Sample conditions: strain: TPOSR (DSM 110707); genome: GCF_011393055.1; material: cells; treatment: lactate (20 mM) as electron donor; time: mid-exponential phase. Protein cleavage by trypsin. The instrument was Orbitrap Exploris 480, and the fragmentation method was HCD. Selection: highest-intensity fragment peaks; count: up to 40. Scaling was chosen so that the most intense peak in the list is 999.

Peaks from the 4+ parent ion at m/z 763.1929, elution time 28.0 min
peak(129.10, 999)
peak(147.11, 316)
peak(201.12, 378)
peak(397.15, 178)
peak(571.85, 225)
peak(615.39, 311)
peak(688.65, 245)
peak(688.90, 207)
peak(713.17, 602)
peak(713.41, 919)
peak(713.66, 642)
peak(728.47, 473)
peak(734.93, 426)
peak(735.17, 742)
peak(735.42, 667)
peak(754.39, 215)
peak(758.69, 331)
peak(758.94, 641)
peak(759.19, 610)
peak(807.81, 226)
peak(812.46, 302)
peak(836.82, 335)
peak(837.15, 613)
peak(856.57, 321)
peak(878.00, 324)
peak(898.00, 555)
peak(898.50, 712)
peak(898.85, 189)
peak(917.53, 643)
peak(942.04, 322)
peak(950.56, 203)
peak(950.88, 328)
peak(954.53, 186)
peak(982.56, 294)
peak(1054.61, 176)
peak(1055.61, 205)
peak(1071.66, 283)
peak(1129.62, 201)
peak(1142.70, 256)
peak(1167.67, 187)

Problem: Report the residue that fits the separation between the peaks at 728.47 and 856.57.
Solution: Observed 128.10, residue mass 128.09, matched to lysine (K).

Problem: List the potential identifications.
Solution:
#1 LSVGGKSPLTGGIKEANAGGIASQKLANLGIK - 99%

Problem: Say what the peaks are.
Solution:
147.11: y1+ +K
615.39: y6+
728.47: y7+ +L
856.57: y8+ +K
1071.66: y10+ +SQ
1142.70: y11+ +A
571.85: y11++
878.00: y18++
942.04: y19++ +K
1055.61: y22++ +GGI
807.81: y25+++ +PLT
836.82: y26+++ +S
898.50: y28+++ +GK
917.53: y29+++ +G
950.56: y30+++ +V
713.17: y30++++
734.93: y31++++ +S
201.12: b2+ +LS
1054.61: b12+
1167.67: b13+ +I
898.00: b20++
954.53: b21++ +I
812.46: b26+++
129.10: y1-H2O+
758.69: precursor-H2O++++
758.94: precursor-NH3++++
713.41: y30++++ M+1
713.66: y30++++ M+2
735.17: y31++++ M+1
735.42: y31++++ M+2
759.19: precursor-NH3++++ M+1
837.15: y26+++ M+1